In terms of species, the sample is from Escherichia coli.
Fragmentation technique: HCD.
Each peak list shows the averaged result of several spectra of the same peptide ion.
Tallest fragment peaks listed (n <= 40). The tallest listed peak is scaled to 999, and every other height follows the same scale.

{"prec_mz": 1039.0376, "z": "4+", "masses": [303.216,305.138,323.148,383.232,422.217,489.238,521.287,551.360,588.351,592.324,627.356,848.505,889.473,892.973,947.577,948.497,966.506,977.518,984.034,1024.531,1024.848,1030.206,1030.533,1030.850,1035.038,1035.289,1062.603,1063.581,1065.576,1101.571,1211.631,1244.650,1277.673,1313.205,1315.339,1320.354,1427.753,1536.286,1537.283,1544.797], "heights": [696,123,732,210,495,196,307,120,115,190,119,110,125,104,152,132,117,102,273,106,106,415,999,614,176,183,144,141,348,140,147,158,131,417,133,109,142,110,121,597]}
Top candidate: GHQVVASSSLVPHNDPTLLFTNAGMNQFKDVFLGLDKR
Assignment confidence: 0.90
PTMs: none
Chemical formula: C185H290N52O55S
Calculated monoisotopic mass: 4152.1215 Da
Intensity explained: 71%
Cleavages seen: 14 of 37
Protein's organism: Escherichia coli
Order not shown by the fragments: G1-H2, S7-L10, P12-H13, N14-D15, P16-K29, F32-L33, G34-D36, K37-R38
Fragment ions:
mz,ion
303.216,y(2)
588.351,y(5)
848.505,y(7)
947.577,y(8)
1062.603,y(9)
1313.205,y(23)^2
1427.753,y(25)^2
1544.797,y(27)^2
1030.206,y(27)^3
1211.631,y(33)^3
1244.650,y(34)^3
1277.673,y(35)^3
1320.354,y(36)^3
323.148,b(3)
422.217,b(4)
521.287,b(5)
592.324,b(6)
966.506,b(10)
1065.576,b(11)
1536.286,y(27)-NH3^2
305.138,b(3)-H2O
948.497,b(10)-H2O
1537.283,b(29)-H2O^2
1030.533,y(27)^3 isotope